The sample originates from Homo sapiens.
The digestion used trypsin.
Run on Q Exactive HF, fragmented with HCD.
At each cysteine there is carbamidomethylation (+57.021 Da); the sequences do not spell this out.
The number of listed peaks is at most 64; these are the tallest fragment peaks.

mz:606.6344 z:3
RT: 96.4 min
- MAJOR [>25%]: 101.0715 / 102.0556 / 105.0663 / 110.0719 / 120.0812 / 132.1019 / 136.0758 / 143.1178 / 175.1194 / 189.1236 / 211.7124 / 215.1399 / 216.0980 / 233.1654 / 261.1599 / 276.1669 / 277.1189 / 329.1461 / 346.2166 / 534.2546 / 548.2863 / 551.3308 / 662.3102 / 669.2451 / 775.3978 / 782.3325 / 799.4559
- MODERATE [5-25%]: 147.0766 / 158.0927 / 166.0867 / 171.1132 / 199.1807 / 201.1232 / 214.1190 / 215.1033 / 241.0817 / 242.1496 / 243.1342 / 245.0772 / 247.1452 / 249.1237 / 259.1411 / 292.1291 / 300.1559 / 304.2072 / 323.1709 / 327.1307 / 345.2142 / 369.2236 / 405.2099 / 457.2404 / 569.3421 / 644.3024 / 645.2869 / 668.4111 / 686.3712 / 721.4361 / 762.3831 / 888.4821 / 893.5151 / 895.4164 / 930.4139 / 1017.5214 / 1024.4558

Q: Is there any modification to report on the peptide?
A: Nope.

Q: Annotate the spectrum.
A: 175.1194 y1 | 276.1669 y2 | 405.2099 y3 | 534.2546 y4 | 662.3102 y5 | 775.3978 y6 | 888.4821 y7 | 1017.5214 y8 | 216.0980 b2 | 457.2404 b4 | 930.4139 b8 | 158.0927 y1-NH3 | 259.1411 y2-NH3 | 644.3024 y5-H2O | 645.2869 y5-NH3 | 101.0715 immonium Q | 102.0556 immonium E

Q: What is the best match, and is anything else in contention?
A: SQLQDTQELLQEETR 99%

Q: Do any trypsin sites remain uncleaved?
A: Zero missed sites.